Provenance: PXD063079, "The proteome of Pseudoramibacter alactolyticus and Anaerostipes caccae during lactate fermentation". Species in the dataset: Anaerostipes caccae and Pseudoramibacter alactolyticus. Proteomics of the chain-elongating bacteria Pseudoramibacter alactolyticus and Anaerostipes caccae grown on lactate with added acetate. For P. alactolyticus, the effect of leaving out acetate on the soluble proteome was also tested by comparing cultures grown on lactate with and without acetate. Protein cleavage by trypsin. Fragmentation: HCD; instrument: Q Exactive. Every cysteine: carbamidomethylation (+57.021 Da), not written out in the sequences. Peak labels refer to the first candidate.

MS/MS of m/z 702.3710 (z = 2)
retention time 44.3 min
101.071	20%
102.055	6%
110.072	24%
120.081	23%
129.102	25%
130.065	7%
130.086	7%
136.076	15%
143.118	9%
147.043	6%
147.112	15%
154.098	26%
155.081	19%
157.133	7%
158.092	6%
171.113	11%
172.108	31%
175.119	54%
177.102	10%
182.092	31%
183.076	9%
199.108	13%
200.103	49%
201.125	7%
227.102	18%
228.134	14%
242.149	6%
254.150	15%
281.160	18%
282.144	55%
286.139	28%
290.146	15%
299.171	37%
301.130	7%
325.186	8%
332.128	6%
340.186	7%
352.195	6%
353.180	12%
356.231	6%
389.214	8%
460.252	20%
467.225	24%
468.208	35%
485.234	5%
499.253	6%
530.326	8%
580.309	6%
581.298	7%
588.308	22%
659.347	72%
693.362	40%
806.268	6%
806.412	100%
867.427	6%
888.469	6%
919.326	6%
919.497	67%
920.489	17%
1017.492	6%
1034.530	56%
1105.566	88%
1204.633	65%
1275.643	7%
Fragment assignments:
y1: 175.12
y2: 290.15
y3: 389.21
y4: 460.25
y5: 588.31
y6: 659.35
y7: 806.41
y8: 919.50
y9: 1034.53
y10: 1105.57
y11: 1204.63
b2: 200.10
b3: 299.17
b5: 485.23
y1-17: 158.09
y9-17: 1017.49
b2-18: 182.09
b2-17: 183.08
b3-18: 281.16
b3-17: 282.14
b4-18: 352.20
b4-17: 353.18
b5-18: 467.23
b5-17: 468.21
b6-18: 580.31
b6-17: 581.30
a1: 101.07
a2: 172.11
precursor-18^2: 693.36
internal AV-28: 143.12
internal AV: 171.11
internal AVA: 242.15
internal VAD: 286.14
Imm-F: 120.08
Sequences that fit: {"QAVADLFAQAVDR": "99%"}
Calculated mass: 1402.7205 Da; Mass error: +5.0 ppm; Matched intensity: 76%; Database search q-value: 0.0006; Species: Pseudoramibacter alactolyticus; Neutral mass: 1402.727 Da; Stretches of unproven order: Q1-A2